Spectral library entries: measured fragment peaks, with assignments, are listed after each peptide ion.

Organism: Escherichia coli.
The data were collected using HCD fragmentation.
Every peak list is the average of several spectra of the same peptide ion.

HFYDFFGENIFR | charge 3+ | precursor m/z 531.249
110.0720 [13](imm H) 112.0875 [1](imm R-NH3) 115.0873 [1] 116.0713 [4] 120.0815 [100](imm F) 129.1029 [8] 130.0504 [1] 130.0869 [2] 136.0763 [4](imm Y) 141.0664 [2]
143.1185 [3] 147.1135 [4] 158.0931 [2](y1-NH3) 159.0771 [4](int(GE-CO)) 170.0455 [2] 171.1134 [2] 173.1294 [2] 175.1198 [12](y1) 183.1134 [1] 183.1501 [2]
185.1658 [3] 187.0720 [5](int(GE)) 190.0981 [2] 199.1812 [3] 200.1400 [4](int(NI-CO)) 201.1241 [2] 205.0981 [2](int(FG)) 212.1190 [2] 213.1607 [2] 226.0829 [1](int(EN-H2O))
228.1355 [2](int(NI)) 233.1657 [2](int(IF-CO)) 244.0938 [2](int(EN)) 257.1406 [9](a2) 258.1356 [1] 261.1597 [1](int(IF)) 285.1357 [17](b2) 301.1154 [4](int(GEN)) 305.1622 [4](y2-NH3) 322.1883 [11](y2)
400.1620 [2] 430.1893 [4](b3-H2O) 435.2735 [5](y3) 448.1999 [3](b3) 545.2181 [2](b4-H2O) 547.2325 [2] 549.3167 [17](y4) 560.2855 [2] 563.2268 [21](b4) 661.3368 [1](y5-NH3)
678.3597 [6](y5) 682.2997 [10](a5) 710.2958 [17](b5) 717.3710 [2](y6-H2O) 718.3563 [5](y6-NH3) 735.3810 [33](y6) 857.3665 [1](b6) 882.4503 [4](y7) 914.3894 [2](b7)
Confidence: 99%

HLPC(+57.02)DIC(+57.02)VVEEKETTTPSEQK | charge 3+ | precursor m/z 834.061
178.1338 [10] 206.1287 [4] 223.1552 [91](a2) 234.1237 [3] 240.1339 [5] 251.1500 [100](b2) 257.1605 [4](y2-H2O) 258.0897 [5](int(PC(+57.02))) 275.1709 [7](y2) 373.1171 [17](int(PC(+57.02)D))
386.2028 [3](y3-H2O) 442.1923 [4](int(PSEQ)) 458.2068 [6] 487.2039 [3] 491.2454 [3](y4) 588.2985 [33](y5) 623.2606 [3](b5) 646.2315 [7](int(PC(+57.02)DIC(+57.02))) 689.3456 [8](y6) 736.3439 [5](b6)
745.2989 [8](int(PC(+57.02)DIC(+57.02)V)) 790.3931 [6](y7) 805.3673 [3](b13²⁺) 844.3679 [6] 891.4411 [10](y8) 896.3750 [4](b7) 973.4103 [4] 995.4421 [7](b8) 997.4614 [3] 1002.4723 [3](y9-H2O)
1020.4839 [13](y9) 1094.5082 [5](b9) 1116.5106 [5](y19-H2O²⁺) 1125.5165 [47](y19²⁺) 1148.5775 [7](y10) 1223.5518 [3](b10) 1277.6224 [6](y11) 1406.6635 [10](y12) 1505.7319 [9](y13) 1604.7975 [4](y14)
1764.8230 [5](y15)
Confidence: 99%